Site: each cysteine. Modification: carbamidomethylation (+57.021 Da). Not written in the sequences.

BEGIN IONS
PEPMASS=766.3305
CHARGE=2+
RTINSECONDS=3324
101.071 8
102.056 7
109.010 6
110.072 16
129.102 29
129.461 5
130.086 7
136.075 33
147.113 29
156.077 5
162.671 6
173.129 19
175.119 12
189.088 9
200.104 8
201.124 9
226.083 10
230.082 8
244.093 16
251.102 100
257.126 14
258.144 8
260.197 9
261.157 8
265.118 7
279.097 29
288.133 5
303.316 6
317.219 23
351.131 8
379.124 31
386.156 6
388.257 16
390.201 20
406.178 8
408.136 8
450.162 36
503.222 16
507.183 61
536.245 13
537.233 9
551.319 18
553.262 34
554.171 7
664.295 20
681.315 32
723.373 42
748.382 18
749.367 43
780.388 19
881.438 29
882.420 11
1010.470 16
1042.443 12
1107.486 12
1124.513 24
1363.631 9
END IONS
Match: DYENETVQYNEK [99%]
Modified residues: none
Molecular formula: C65H94N16O27
Precursor mass error: -0.6 ppm
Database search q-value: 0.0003
Order not fixed by the main ion series: D1-Y2, N10-E11
Fragment annotation:
m/z 101.071: Q immonium
m/z 102.056: E immonium
m/z 129.102: y(1)-H2O
m/z 130.086: y(1)-NH3
m/z 136.075: Y immonium
m/z 147.113: y(1)
m/z 173.129: int TV-CO
m/z 201.124: int TV
m/z 226.083: int EN-H2O
m/z 244.093: int EN
m/z 251.102: a(2)
m/z 258.144: y(2)-H2O
m/z 279.097: b(2)
m/z 390.201: y(3)
m/z 408.136: b(3)
m/z 536.245: y(4)-NH3
m/z 553.262: y(4)
m/z 664.295: y(5)-NH3
m/z 681.315: y(5)
m/z 780.388: y(6)
m/z 881.438: y(7)
m/z 1010.470: y(8)
m/z 1107.486: y(9)-NH3
m/z 1124.513: y(9)

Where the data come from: Digested with trypsin. The spectra were recorded with HCD fragmentation.